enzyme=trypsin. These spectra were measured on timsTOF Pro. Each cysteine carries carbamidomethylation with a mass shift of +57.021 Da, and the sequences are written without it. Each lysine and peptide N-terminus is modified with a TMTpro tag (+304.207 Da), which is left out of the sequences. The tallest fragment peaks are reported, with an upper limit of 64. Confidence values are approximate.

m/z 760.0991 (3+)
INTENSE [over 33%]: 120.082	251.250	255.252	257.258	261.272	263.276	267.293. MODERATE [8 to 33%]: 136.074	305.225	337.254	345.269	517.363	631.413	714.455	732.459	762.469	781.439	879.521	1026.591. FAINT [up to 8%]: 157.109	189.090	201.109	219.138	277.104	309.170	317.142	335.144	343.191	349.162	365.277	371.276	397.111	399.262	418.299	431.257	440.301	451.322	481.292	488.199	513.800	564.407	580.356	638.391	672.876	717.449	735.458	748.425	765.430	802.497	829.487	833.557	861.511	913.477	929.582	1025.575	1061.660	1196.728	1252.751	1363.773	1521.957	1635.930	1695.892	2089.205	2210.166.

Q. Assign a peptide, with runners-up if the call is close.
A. IVNTFFQVLMNSEK (prob. 99%)

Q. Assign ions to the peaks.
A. 120.082 = imm. F | 418.299 = b1 | 451.322 = y1 | 517.363 = b2 | 580.356 = y2 | 631.413 = b3 | 714.455 = b4-H2O | 732.459 = b4 | 781.439 = y4 | 861.511 = b5-H2O | 879.521 = b5 | 1025.575 = y6 | 1026.591 = b6

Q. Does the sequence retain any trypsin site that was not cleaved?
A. No site was missed.

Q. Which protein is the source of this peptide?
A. Transmembrane 9 superfamily member (Tm9sf4, A0A8C2M954), residues 85 to 98.